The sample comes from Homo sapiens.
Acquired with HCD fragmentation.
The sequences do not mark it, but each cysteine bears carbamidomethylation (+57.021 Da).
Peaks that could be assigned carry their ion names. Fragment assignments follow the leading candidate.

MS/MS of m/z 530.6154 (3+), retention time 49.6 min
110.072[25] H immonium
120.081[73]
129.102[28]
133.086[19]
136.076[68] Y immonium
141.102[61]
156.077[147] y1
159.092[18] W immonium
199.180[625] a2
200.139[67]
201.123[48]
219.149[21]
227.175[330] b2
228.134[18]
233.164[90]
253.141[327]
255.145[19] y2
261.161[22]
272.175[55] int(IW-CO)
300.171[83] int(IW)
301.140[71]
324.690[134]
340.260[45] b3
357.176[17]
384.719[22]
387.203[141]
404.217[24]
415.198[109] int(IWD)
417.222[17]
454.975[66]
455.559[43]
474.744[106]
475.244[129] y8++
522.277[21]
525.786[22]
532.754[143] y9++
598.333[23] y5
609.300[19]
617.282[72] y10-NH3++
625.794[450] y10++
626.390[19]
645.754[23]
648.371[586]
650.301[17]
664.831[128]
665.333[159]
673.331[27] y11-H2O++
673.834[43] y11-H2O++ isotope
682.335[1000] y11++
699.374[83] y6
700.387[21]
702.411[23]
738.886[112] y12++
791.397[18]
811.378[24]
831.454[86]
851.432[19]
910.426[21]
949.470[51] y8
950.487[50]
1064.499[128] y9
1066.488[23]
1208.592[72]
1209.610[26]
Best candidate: LIIWDSYTTNKVH, high
Modifications: none; Precursor mass error: -0.4 ppm; Bond coverage: 9 of 12; Residues the ladder does not order: S6-Y7, T9-K11